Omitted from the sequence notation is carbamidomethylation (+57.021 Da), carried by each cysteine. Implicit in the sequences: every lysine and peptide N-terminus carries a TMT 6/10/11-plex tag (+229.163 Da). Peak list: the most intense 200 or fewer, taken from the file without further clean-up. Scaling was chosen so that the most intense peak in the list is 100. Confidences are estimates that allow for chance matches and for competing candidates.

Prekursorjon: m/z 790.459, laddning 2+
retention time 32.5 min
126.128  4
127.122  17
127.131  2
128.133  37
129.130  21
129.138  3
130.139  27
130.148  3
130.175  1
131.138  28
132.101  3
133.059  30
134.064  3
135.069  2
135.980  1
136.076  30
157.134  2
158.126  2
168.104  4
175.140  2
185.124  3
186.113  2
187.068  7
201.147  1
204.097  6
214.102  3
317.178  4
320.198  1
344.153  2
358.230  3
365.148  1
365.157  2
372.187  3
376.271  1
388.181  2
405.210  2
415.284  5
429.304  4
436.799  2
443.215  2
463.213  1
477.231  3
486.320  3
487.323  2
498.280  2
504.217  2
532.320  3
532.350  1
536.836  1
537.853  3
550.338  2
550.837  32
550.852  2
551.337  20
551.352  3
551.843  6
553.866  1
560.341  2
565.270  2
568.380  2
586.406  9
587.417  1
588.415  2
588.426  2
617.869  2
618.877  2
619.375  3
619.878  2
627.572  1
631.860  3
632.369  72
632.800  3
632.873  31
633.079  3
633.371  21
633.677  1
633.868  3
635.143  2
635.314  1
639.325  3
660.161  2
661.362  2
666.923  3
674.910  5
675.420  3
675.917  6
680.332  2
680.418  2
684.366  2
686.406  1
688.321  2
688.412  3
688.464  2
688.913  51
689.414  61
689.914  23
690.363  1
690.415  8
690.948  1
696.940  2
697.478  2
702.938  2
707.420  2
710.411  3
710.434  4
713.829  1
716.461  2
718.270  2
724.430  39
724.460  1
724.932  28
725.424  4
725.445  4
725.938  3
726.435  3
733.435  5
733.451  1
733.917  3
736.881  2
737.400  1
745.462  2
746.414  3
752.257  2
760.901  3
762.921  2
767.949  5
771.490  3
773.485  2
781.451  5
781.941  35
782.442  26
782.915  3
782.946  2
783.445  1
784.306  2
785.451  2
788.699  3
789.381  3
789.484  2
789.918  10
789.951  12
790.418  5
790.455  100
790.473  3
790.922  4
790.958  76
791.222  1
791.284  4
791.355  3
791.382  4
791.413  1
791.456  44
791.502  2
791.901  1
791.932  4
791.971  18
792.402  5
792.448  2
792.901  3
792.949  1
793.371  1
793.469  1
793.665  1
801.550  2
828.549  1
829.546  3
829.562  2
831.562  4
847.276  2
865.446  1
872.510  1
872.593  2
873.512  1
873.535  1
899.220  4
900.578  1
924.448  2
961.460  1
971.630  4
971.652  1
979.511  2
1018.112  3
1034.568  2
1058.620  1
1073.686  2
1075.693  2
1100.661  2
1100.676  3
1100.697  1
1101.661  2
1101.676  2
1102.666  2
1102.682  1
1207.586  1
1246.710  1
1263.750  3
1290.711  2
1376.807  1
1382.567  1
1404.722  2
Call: KELAAEYIAN (99%)
Modified residues: only the fixed ones
Monoisotopic mass: 1578.9023 Da
Backbone bonds with an ion: 9 of 9
Protein match: Component of cytosolic 80S ribosome and 60S large subunit (HaLaN_23505, A0A699ZU95)
Protein positions: 178-187
Termini: one end was not made by the enzyme
Order not fixed by the main ion series: none
Ion assignments: reporter ion 126.128 | reporter ion 127.122 | reporter ion 127.131 | reporter ion 128.133 | reporter ion 129.130 | reporter ion 129.138 | reporter ion 130.139 | reporter ion 130.148 | reporter ion 131.138 | y_1 133.059 | y_1 iso1 134.064 | imm Y 136.076 | y_2-NH3 187.068 | y_2 204.097 | y_3 317.178 | y_4-NH3 463.213 | internal AEYI 477.231 | b_5++ 486.320 | b_6++ 550.837 | b_6++ iso1 551.337 | b_6++ iso2 551.843 | b_1 587.417 | b_7++ 632.369 | b_7++ iso1 632.873 | b_7++ iso2 633.371 | b_7++ iso3 633.868 | y_6 680.332 | a_2 688.464 | b_8++ 688.913 | b_8++ iso1 689.414 | b_8++ iso2 689.914 | b_8++ iso3 690.415 | b_2 716.461 | b_9++ 724.430 | b_9++ iso1 724.932 | precursor-H2O++ 781.451 | precursor-NH3++ 781.941 | precursor-NH3++ iso1 782.442 | precursor-NH3++ iso2 782.946 | precursor-NH3++ iso3 783.445 | precursor++ 790.455 | precursor++ iso1 790.958 | a_3 801.550 | b_3 829.562 | a_4 872.593 | b_4 900.578 | b_5 971.630 | b_6 1100.676 | b_6 iso1 1101.676 | b_6 iso2 1102.682 | b_7-NH3 1246.710 | b_7 1263.750 | b_8 1376.807

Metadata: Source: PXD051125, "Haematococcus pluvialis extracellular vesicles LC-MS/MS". Cleavage enzyme: trypsin.